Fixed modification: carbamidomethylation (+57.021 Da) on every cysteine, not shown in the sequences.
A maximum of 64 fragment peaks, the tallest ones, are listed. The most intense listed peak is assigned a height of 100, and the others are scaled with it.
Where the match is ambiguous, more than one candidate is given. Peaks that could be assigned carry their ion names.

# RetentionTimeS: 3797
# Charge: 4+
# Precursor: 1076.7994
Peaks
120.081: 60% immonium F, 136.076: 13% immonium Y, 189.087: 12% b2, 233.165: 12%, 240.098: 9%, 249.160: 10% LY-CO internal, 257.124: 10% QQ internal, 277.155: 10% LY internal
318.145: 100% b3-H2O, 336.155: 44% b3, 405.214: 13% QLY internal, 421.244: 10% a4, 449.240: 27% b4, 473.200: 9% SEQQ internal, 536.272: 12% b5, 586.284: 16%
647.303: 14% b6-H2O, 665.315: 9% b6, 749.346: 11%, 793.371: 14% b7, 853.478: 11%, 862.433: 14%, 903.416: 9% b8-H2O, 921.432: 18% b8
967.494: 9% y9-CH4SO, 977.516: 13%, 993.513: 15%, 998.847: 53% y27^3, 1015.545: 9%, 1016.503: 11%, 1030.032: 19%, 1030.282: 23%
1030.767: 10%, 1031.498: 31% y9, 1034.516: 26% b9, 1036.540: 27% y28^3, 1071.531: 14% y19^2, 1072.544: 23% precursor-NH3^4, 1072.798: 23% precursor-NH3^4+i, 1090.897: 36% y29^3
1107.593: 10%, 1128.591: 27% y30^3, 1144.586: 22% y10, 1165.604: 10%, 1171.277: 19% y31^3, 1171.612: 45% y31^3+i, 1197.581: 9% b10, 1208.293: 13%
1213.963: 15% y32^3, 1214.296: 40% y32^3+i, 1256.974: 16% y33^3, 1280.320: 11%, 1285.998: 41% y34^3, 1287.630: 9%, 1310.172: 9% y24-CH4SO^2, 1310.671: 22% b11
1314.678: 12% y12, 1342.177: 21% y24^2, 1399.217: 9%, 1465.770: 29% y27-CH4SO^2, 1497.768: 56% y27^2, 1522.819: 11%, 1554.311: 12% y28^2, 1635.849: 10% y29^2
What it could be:
  STFLSEQQLYLPTLGIENKPHVAFEM[Oxidation]GLLGNSGM[Oxidation]FFKK 90%
Mods: oxidation on M26 and oxidation on M34; Formula: C197H303N47O57S2; Share of listed intensity explained: 81%; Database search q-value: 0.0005; Source protein: Condensin complex subunit dpy-26 (dpy-26, G5EGE9); Protein positions: 819-856; Measured neutral mass: 4303.168 Da

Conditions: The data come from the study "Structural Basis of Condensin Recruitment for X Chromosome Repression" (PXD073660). The sample analysed here came from Caenorhabditis elegans. Sample details: treatment: BS3 cross-linking; dose: 0.5 mM BS3; extract: in-gel trypsin digest of cross-linked bands. Protease for the digest: trypsin. Note that the instrument was Orbitrap Ascend.